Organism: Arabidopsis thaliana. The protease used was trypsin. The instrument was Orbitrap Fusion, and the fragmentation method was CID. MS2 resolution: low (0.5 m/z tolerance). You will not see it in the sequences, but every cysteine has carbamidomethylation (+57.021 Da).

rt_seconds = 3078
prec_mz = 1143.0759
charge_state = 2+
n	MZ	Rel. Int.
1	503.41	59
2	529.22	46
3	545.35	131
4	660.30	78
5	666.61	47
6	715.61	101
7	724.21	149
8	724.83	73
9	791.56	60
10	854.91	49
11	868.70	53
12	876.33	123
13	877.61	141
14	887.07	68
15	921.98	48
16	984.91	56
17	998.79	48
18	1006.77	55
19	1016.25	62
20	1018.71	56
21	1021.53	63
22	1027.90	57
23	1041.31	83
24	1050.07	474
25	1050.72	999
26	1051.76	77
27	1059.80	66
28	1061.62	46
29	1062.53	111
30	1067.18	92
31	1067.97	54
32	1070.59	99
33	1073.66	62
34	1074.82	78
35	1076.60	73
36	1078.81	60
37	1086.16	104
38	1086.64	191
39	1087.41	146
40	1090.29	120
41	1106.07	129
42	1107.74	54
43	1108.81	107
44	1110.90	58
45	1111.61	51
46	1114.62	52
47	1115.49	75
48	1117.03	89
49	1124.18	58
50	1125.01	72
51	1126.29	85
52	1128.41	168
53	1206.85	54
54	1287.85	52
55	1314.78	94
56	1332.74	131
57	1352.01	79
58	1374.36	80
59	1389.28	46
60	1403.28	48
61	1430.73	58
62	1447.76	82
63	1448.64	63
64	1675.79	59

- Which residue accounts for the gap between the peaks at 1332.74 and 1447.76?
  Taking the difference yields 115.02, in agreement with aspartate (D), residue mass 115.03.

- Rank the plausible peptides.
  1. ADLNVPLDDNQTITDDTRIR (prob. 99%)

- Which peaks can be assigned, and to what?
  y4 (545.35) | y5 (660.30) | y12^2 (724.21) | y7 (876.33) | y15^2 (887.07) | y18^2 (1050.07) | y9 (1090.29) | y19^2 (1107.74) | y11 (1332.74) | y12-NH3 (1430.73) | y12 (1447.76) | y12 isotope (1448.64) | y14 (1675.79)